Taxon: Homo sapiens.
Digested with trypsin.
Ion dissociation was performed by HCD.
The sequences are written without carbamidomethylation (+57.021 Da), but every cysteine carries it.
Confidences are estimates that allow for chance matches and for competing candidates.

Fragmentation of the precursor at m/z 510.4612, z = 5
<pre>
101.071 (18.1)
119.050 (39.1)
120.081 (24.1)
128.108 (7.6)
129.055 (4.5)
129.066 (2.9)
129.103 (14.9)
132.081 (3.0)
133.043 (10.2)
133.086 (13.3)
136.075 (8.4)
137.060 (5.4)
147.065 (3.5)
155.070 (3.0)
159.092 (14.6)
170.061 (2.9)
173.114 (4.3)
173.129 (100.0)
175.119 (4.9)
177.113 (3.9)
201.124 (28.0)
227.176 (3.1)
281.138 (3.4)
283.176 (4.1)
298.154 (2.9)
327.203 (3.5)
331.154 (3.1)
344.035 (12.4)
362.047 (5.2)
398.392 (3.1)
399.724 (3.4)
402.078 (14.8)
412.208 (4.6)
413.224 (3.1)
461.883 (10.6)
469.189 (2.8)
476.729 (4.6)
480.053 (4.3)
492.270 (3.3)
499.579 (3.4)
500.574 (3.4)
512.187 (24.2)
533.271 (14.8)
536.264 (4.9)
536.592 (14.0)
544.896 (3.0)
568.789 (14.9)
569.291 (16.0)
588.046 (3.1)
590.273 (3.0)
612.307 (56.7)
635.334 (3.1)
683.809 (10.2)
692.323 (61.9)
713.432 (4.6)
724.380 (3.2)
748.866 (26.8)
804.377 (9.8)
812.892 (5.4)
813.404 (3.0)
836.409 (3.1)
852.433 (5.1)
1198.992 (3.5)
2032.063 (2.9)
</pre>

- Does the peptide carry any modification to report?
  Nope.

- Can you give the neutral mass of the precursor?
  2547.270 Da, which is the difference m/z − 1.00728 multiplied by 5.

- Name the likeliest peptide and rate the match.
  TVWKYFVQLCSALEHMHSRR, very strong, 99%

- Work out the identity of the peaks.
  175.119 y1
412.208 y6^2+
476.729 y7^2+
533.271 y8^2+
568.789 y9^2+
612.307 y10^2+
692.323 y11^2+
461.883 y11^3+
748.866 y12^2+
499.579 y12^3+
812.892 y13^2+
201.124 b2
413.224 b6^2+
683.809 y11-NH3^2+
804.377 y13-NH3^2+
173.129 a2
101.071 imm(Q)
120.081 imm(F)
133.043 imm(C(cam))
136.075 imm(Y)
159.092 imm(W)
569.291 y9^2+ isotope

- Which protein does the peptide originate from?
  Serine/threonine-protein kinase Nek7 (NEK7, Q8TDX7), residues 137 to 156.

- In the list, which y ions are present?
  y1, y6, y7, y8, y9, y10, y11, y12 and y13.